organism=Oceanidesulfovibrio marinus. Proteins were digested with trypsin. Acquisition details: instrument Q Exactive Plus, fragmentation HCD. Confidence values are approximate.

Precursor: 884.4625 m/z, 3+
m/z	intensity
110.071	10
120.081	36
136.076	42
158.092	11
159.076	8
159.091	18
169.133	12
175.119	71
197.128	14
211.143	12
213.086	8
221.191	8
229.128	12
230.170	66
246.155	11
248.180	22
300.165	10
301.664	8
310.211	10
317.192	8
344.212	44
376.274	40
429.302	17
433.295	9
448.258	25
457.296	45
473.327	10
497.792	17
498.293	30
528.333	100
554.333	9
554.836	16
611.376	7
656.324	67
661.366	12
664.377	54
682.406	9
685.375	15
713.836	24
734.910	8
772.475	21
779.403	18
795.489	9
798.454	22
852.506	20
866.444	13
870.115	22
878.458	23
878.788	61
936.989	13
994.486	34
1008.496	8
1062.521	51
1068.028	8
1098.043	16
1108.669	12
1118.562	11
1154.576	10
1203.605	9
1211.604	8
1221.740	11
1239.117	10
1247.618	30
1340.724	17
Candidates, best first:
1. [+229.1629]-NLAPGLSTLEDFNRDDFTVAAR - high, 99%
PTMs: a TMT 6/10/11-plex tag on the N-terminus; Elemental formula: C113[13C]4H184N31[15N]O38; Share of listed intensity explained: 60%; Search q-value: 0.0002; Species: Oceanidesulfovibrio marinus; Order taken from the database: P4-G5, S7-E10, F12-D15
Ions assigned: 120.081: immonium F; 158.092: y1-NH3; 175.119: y1; 229.128: y2-NH3; 230.170: whole tag; 246.155: y2; 300.165: y3-NH3; 317.192: y3; 344.212: b1; 429.302: a2; 457.296: b2; 528.333: b3; 656.324: y11^2; 664.377: y6; 682.406: b5; 713.836: y12^2; 779.403: y7; 795.489: b6; 878.458: precursor-H2O^3; 878.788: precursor-NH3^3; 936.989: b15^2; 1062.521: y19^2; 1068.028: b17^2; 1098.043: y20^2; 1118.562: b18^2; 1154.576: y21^2; 1203.605: b20^2; 1239.117: b21^2; 1340.724: b11